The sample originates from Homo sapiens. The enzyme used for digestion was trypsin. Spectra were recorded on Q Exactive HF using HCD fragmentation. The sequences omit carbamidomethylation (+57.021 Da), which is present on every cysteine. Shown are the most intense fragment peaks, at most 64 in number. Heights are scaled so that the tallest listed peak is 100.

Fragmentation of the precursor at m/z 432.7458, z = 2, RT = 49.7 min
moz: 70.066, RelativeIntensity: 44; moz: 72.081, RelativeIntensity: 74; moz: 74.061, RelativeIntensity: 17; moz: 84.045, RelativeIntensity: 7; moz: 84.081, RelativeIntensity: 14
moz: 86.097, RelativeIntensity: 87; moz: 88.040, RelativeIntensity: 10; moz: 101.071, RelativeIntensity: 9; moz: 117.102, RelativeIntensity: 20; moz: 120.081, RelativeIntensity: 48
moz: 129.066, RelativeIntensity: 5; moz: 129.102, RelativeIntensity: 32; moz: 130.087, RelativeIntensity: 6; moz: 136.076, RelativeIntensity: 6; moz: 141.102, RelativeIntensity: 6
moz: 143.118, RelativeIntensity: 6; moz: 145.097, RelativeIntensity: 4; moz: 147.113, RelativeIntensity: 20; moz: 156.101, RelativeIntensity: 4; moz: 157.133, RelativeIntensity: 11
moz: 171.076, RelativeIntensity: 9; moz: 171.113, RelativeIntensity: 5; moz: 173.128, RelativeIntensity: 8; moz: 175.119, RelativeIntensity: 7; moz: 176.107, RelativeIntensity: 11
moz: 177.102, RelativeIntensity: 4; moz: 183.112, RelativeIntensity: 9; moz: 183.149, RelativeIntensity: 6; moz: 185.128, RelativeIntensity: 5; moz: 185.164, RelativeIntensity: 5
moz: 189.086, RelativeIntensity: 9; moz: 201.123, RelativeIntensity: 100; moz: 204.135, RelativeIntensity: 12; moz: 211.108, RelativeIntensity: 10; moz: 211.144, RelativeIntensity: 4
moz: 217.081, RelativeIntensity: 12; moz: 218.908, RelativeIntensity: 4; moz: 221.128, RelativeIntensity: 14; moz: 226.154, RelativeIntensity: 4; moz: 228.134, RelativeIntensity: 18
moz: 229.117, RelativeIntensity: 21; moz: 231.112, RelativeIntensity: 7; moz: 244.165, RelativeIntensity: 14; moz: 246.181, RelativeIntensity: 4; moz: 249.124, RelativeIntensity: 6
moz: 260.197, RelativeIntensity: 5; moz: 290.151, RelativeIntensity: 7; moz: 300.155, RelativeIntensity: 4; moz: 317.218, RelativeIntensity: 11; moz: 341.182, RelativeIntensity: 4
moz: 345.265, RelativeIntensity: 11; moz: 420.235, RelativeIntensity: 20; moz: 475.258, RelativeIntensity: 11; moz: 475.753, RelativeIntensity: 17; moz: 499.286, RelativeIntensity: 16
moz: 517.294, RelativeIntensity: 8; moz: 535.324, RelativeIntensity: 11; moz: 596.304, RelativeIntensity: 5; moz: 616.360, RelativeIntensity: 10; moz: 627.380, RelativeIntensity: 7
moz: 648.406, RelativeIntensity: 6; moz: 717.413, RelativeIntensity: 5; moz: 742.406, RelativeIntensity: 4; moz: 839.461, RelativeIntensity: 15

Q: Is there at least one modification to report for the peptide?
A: No modifications to list.

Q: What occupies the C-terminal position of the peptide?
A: The residue is lysine (K).

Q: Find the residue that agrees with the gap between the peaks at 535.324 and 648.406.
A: The difference is 113.082, which corresponds to leucine or isoleucine (L/I), residue mass 113.084.

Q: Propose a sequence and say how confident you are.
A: TDIAAFVK
Confidence in the match: 0.98

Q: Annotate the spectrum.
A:
| m/z | ion |
|---|---|
| 72.081 | V immonium |
| 74.061 | a1 |
| 84.081 | K-NH3 immonium |
| 86.097 | L/I immonium |
| 88.040 | D immonium |
| 120.081 | F immonium |
| 129.102 | y1-H2O |
| 130.087 | y1-NH3 |
| 147.113 | y1 |
| 189.086 | a2 |
| 217.081 | b2 |
| 246.181 | y2 |
| 290.151 | internal-AAF |
| 300.155 | internal-DIA |
| 535.324 | y5 |
| 648.406 | y6 |